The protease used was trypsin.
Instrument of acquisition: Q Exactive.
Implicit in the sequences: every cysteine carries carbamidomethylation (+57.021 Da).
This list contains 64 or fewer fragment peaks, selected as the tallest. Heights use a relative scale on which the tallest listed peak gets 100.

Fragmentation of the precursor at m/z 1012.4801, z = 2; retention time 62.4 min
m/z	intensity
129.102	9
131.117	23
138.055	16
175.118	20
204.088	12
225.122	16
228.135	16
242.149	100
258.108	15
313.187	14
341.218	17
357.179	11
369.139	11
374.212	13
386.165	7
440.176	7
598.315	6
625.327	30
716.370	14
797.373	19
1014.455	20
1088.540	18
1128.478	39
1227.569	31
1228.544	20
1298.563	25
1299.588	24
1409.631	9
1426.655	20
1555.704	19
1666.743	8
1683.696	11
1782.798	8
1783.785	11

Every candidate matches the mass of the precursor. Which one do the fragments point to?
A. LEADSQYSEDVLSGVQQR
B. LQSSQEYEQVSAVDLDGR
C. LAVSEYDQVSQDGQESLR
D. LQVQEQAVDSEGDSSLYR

Answer: D
How many b and y ions match? 1 for A, 3 for B, 1 for C and 12 for D.

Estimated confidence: 99%
Peak assignments: {"175.118": "y1", "625.327": "y5", "797.373": "y7", "1128.478": "y10", "1298.563": "y12", "1426.655": "y13", "1555.704": "y14", "1782.798": "y16", "242.149": "b2", "341.218": "b3", "598.315": "b5", "1227.569": "b11", "1409.631": "y13-17", "1666.743": "y15-17", "225.122": "b2-17", "228.135": "int QV", "258.108": "int QE", "386.165": "int QEQ"}